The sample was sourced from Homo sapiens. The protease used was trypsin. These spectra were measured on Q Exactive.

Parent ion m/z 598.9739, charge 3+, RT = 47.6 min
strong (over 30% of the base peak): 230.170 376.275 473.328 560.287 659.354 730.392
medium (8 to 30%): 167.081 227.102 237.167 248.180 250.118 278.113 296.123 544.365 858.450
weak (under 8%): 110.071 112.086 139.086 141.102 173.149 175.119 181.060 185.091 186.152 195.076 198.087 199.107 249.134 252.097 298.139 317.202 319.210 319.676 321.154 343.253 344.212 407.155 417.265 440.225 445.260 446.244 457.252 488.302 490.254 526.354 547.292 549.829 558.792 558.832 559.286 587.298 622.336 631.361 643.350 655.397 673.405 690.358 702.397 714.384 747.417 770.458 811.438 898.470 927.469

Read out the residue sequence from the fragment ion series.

The precursor ion (m/z 598.9739, charge 3+) has a neutral mass of 1793.900 Da.

Beginning at water plus a proton (19.018), read the y ions from the C-terminus:
y1 376.275: +357.257 = K(+229.16)
y2 473.328: +97.053 = P
y3 544.365: +71.037 = A
y4 673.405: +129.040 = E
y5 770.458: +97.053 = P
From the final y ion to the full peptide (MH+): 1024.45 = residues not identified by this step

Take a proton (1.007) as the start and read the b series from the N-terminus:
b1 344.212: +343.205 = N with the terminal +229.16
b2 445.260: +101.048 = T
b3 560.287: +115.027 = D
b4 659.354: +99.067 = V
b5 730.392: +71.038 = A
b6 858.450: +128.058 = Q

The complement of y 770.458 lies 167.01 from b 858.450: S(+79.97)

The matched sequence, [+229.1629]-NTDVAQS[+79.9663]PEAPK[+229.1629], has a theoretical mass of 1793.897 Da.

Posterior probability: 0.99
Interpreted peaks: 560.287 = b3 | 473.328 = y2 | 659.354 = b4 | 230.170 = whole tag | 730.392 = b5 | 376.275 = y1 | 544.365 = y3 | 227.102 = internal-PE | 237.167 = y2++ | 858.450 = b6 | 927.469 = b7-H3PO4 | 199.107 = internal-PE-CO | 344.212 = b1 | 655.397 = y4-H2O | 631.361 = a4 | 445.260 = b2 | 673.405 = y4 | 770.458 = y5 | 702.397 = a5 | 298.139 = internal-PEA | 417.265 = a2 | 526.354 = y3-H2O